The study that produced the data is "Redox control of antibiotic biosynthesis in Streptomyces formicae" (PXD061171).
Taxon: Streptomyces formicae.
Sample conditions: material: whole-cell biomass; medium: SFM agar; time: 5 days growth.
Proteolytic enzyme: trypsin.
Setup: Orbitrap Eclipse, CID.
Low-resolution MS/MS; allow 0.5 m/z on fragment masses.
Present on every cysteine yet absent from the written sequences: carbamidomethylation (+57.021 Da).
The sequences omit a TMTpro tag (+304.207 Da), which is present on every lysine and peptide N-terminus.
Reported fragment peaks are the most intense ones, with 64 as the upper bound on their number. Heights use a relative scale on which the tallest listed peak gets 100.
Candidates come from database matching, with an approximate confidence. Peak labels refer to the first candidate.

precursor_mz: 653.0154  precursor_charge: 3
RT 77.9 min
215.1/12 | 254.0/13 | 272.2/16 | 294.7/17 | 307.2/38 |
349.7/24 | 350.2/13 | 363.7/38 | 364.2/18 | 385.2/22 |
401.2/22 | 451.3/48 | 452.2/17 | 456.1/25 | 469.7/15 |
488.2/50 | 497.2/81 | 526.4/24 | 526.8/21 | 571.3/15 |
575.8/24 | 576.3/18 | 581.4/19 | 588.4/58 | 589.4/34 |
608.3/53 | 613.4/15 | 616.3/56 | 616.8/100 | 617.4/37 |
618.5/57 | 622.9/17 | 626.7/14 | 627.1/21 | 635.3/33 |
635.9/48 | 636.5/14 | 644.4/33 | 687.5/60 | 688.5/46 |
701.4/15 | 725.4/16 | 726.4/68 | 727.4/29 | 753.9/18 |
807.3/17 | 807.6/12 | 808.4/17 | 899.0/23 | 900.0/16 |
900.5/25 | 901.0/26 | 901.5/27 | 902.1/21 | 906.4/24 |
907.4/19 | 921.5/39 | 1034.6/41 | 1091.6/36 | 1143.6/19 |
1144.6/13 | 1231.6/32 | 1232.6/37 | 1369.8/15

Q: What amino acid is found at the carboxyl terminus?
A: Arginine (R)

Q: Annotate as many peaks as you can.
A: {"b4": 726.4, "y11 2+": 616.3, "b6-NH3": 921.5, "b4 2+": 363.7, "b3 2+": 307.2, "y11": 1231.6, "b4 isotope": 727.4, "y8": 906.4, "b8 2+": 575.8, "b7 2+": 526.4, "y7": 807.3, "b6 2+": 469.7, "b3": 613.4, "y13 2+": 701.4, "b9 2+": 626.7}

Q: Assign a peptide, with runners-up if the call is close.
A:
- HNGLPDIVTDLESSR - high, 99%

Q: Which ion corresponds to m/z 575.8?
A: Assignment for m/z 575.8: b8 2+, i.e. the first 8 residues (HNGLPDIV), charge 2+.